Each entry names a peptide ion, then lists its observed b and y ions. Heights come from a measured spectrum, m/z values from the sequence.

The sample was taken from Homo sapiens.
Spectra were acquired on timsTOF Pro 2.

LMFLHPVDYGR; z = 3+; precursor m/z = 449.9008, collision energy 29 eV
(353.680 100.00) [y6++]
(395.204 41.19) [y3+]
(510.231 30.88) [y4+]
(552.285 35.30) [y9++]
(609.299 50.00) [y5+]
(706.352 82.37) [y6+]
(843.411 48.54) [y7+]

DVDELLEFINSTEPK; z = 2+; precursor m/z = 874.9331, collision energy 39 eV
(244.166 84.62) [y2+]
(330.130 58.45) [b3+]
(373.208 100.00) [y3+]
(459.172 53.86) [b4+]
(572.256 38.45) [b5+]
(675.331 86.13) [y6+]
(788.415 15.38) [y7+]
(935.483 35.38) [y8+]
(961.451 70.75) [b8+]
(1064.526 41.53) [y9+]
(1177.610 36.91) [y10+]

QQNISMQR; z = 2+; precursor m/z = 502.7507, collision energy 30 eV
(257.124 38.38) [b2+]
(303.178 58.15) [y2+]
(371.167 11.63) [b3+]
(434.218 87.21) [y3+]
(521.250 100.00) [y4+]
(634.334 33.72) [y5+]
(748.377 67.43) [y6+]
(876.436 88.38) [y7+]

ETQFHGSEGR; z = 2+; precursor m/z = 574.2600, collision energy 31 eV
(232.140 21.08) [y2+]
(359.156 54.39) [b3+]
(361.183 19.60) [y3+]
(448.215 22.55) [y4+]
(505.237 100.00) [y5+]
(506.225 15.20) [b4+]
(642.295 57.86) [y6+]
(643.283 12.26) [b5+]
(700.305 18.63) [b6+]
(787.337 10.78) [b7+]
(789.364 43.14) [y7+]
(916.380 12.26) [b8+]
(917.422 12.26) [y8+]
(1018.470 11.77) [y9+]

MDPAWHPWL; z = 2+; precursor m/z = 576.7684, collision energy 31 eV
(247.075 45.68) [b2+]
(318.181 35.42) [y2+]
(344.127 18.12) [b3+]
(415.165 29.13) [b4+]
(415.234 100.00) [y3+]
(552.293 33.86) [y4+]
(601.244 8.66) [b5+]
(738.303 25.20) [b6+]
(738.372 22.84) [y5+]
(809.409 50.39) [y6+]
(906.462 33.08) [y7+]
(1021.489 20.47) [y8+]

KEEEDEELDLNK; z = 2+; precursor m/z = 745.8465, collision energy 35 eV
(261.156 46.66) [y2+]
(374.240 89.99) [y3+]
(489.267 45.00) [y4+]
(602.351 33.33) [y5+]
(631.257 50.00) [b5+]
(731.393 78.32) [y6+]
(760.300 78.32) [b6+]
(860.436 63.33) [y7+]
(889.342 75.00) [b7+]
(1002.426 16.66) [b8+]
(1117.453 100.00) [b9+]
(1230.537 41.67) [b10+]
(1233.548 46.66) [y10+]

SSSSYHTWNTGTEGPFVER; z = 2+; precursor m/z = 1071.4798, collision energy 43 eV
(512.199 20.37) [b5+]
(647.351 79.64) [y5+]
(704.373 100.00) [y6+]
(833.415 42.60) [y7+]
(936.385 25.93) [b8+]
(1092.532 27.78) [y10+]